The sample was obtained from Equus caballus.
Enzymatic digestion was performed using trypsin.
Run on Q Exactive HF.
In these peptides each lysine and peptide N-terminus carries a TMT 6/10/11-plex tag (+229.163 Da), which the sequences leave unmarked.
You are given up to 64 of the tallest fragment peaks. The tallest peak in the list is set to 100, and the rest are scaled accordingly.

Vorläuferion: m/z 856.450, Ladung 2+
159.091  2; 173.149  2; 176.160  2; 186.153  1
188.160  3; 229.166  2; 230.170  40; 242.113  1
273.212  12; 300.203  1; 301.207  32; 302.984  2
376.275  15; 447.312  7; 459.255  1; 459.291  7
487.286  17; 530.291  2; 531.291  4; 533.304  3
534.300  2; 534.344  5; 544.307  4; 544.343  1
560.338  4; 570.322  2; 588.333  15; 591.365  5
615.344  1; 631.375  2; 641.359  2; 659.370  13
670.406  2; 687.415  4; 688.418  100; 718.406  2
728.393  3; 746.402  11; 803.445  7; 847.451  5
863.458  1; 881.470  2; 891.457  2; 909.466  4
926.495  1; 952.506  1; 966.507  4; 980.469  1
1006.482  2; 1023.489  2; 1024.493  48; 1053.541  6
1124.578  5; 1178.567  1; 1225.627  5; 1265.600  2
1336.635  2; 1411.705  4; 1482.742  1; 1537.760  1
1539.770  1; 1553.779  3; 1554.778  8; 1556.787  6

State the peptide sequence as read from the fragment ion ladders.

The precursor's neutral mass is 1710.885 Da, given m/z 856.450 and charge 2+.

Stepping through the y ions from the C-terminus, beginning from water plus a proton (19.018):
y1 376.275: +357.257 = K(+229.16)
y2 447.312: +71.037 = A
y3 534.344: +87.032 = S
y4 591.365: +57.021 = G
y5 688.418: +97.053 = P
y6 803.445: +115.027 = D
y7 966.507: +163.062 = Y
y8 1053.541: +87.034 = S
y9 1124.578: +71.037 = A
y10 1225.627: +101.049 = T
y11 1411.705: +186.078 = W
What remains between the final y ion and the whole peptide (MH+)? 300.19 = A with the terminal +229.16

b series | from N-terminus | start H+ (1.007):
b1 301.207: +300.200 = A with the terminal +229.16
b2 487.286: +186.079 = W
b3 588.333: +101.047 = T
b4 659.370: +71.037 = A
b5 746.402: +87.032 = S
b6 909.466: +163.064 = Y
b7 1024.493: +115.027 = D
b9 1178.567: +154.074 = a gap that could be G + P
b10 1265.600: +87.033 = S
b11 1336.635: +71.035 = A
From the last b ion to the whole peptide (MH+, less water): 357.25 = K(+229.16)

The match is the peptide AWTASYDPGSAK. Its calculated mass is 1710.898 Da.

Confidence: 0.99
Marked peaks: 159.091 imm. W, 230.170 intact tag, 242.113 internal PGS, 273.212 a1+, 301.207 b1+, 376.275 y1+, 447.312 y2+, 459.291 a2+, 487.286 b2+, 534.344 y3+, 560.338 a3+, 570.322 b3-H2O+, 588.333 b3+, 591.365 y4+, 631.375 a4+, 641.359 b4-H2O+, 659.370 b4+, 670.406 y5-H2O+, 688.418 y5+, 718.406 a5+, 728.393 b5-H2O+, 746.402 b5+, 803.445 y6+, 847.451 parent-H2O++, 881.470 a6+, 891.457 b6-H2O+, 909.466 b6+, 966.507 y7+, 1006.482 b7-H2O+, 1024.493 b7+, 1053.541 y8+, 1124.578 y9+, 1178.567 b9+, 1225.627 y10+, 1265.600 b10+, 1336.635 b11+, 1411.705 y11+